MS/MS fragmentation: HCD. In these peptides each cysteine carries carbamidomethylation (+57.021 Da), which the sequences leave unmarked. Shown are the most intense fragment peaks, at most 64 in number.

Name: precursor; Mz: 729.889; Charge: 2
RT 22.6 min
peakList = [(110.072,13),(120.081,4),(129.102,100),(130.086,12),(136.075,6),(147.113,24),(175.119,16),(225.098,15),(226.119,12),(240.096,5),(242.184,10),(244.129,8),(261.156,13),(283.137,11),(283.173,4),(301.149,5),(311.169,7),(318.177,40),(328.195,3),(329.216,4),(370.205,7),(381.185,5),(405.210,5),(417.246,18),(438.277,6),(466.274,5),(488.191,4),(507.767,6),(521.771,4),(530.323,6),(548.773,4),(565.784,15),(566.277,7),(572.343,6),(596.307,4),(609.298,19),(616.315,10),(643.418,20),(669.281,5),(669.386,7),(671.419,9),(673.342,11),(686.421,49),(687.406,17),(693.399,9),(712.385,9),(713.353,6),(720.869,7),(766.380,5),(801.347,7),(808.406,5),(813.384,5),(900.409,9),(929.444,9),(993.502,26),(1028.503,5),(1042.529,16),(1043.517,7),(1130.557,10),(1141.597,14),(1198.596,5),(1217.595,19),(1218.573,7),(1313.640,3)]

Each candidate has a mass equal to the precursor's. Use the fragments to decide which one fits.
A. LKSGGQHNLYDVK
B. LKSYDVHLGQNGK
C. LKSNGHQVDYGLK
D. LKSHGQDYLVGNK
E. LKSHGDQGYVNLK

LKSHGQDYLVGNK (D). Ion types: b and y; matched: 8 for A, 10 for B, 8 for C, 21 for D and 12 for E.

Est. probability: 99%
Annotation:
147.113,y1
261.156,y2
318.177,y3
417.246,y4
530.323,y5
693.399,y6
808.406,y7
993.502,y9
1130.557,y10
565.784,y10^2
1217.595,y11
609.298,y11^2
673.342,y12^2
242.184,b2
329.216,b3
466.274,b4
766.380,b7
929.444,b8
1042.529,b9
521.771,b9^2
1141.597,b10
129.102,y1-H2O
130.086,y1-NH3
244.129,y2-NH3
301.149,y3-NH3
720.869,precursor-H2O^2
225.098,int SH
110.072,immonium H
136.075,immonium Y